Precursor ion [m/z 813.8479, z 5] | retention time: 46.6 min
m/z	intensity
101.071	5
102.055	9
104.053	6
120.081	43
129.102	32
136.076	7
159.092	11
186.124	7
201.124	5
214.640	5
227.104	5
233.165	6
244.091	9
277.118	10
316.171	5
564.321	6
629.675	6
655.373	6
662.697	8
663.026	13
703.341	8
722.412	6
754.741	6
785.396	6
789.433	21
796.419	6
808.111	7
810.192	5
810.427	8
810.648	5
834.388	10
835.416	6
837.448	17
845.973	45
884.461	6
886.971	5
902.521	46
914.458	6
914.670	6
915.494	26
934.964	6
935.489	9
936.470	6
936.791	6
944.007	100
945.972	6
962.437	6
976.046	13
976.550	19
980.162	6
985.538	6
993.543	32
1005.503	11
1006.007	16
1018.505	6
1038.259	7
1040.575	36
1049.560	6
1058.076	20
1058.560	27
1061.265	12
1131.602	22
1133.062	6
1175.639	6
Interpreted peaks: 722.41: y13++, 837.45: y15++ +TE, 886.97: y16++ +V, 915.49: y17++ +G, 944.01: y18++ +G, 629.68: y18+++, 993.54: y19++ +V, 662.70: y19+++, 1058.08: y20++ +E, 1131.60: y21++ +F, 754.74: y21+++, 1061.27: y30+++, 186.12: b2 +GK, 785.40: b8, 884.46: b9 +V, 655.37: b13++, 789.43: b16++ +PGN, 845.97: b17++ +I, 564.32: b17+++, 902.52: b18++ +L, 976.05: b19++ +F, 1040.58: b20++ +E, 129.10: y1-H2O, 935.49: y18-NH3++, 1049.56: y20-NH3++, 810.43: prec-NH3^5, 201.12: VT internal, 277.12: FE internal, 101.07: imm Q, 102.06: imm E, 120.08: imm F, 159.09: imm W, 663.03: y19+++ 13C, 976.55: b19++ 13C
Call: GKGAVEGWVAVVRPGNILFEVGGVTESQAREALRLASNK
Estimated probability: 0.90
Mods: none; Formula: C179H294N54O54; Explained intensity: 73%; Cleavages seen: 14 of 38; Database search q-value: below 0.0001; Taxon: Akkermansia muciniphila; Measured neutral mass: 4064.203 Da; Stretches of unproven order: G1-K2, G3-W8, A10-R13, P14-N16, T25-E26, S27-K39

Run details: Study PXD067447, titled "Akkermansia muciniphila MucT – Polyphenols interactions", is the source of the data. Species sampled: Akkermansia muciniphila ATCC BAA-835. Sample details: strain: MucT (ATCC BAA-835); material: cells; medium: basal medium; treatment: vehicle control; time: 12 h. The digestion used trypsin. Measured on Orbitrap Exploris 480 (HCD).